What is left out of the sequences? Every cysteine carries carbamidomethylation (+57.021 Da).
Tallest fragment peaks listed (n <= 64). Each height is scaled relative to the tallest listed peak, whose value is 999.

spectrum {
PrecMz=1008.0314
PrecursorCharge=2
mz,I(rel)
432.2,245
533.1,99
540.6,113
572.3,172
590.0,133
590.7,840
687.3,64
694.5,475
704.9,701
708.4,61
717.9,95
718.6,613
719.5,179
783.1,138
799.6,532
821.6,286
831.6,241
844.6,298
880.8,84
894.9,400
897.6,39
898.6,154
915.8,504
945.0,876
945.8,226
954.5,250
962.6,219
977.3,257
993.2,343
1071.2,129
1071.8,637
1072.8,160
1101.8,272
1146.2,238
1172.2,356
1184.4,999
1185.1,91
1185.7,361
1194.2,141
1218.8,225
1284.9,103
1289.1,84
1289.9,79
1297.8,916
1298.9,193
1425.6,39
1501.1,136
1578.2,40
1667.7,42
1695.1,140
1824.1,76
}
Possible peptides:
1) (+26.02)-SLEGGNFIAGVLIQGTQER, high, 90%
Monoisotopic mass: 2014.0484 Da; Explained intensity: 49%; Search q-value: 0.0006; Taxon: Homo sapiens
Peak assignments: 432.2 (y3); 590.7 (y5); 718.6 (y6); 719.5 (y6 isotope); 821.6 (y16-H2O²⁺); 831.6 (y7); 844.6 (b8); 897.6 (b9-H2O); 898.6 (b9-NH3); 915.8 (b9); 945.0 (y8); 954.5 (b10-H2O); 1071.8 (b11); 1072.8 (b11 isotope); 1185.1 (b12); 1284.9 (y12); 1297.8 (b13); 1298.9 (b13 isotope); 1695.1 (b17-NH3); 1824.1 (b18-NH3)

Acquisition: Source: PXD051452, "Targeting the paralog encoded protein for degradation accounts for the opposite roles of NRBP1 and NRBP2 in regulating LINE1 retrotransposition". Taxonomy: Homo sapiens. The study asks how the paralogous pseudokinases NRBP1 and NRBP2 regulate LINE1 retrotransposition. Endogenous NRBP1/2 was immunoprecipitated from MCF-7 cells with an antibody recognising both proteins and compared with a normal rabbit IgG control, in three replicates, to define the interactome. Peptides were produced with trypsin as the protease. Low-resolution MS/MS; allow 0.5 m/z on fragment masses.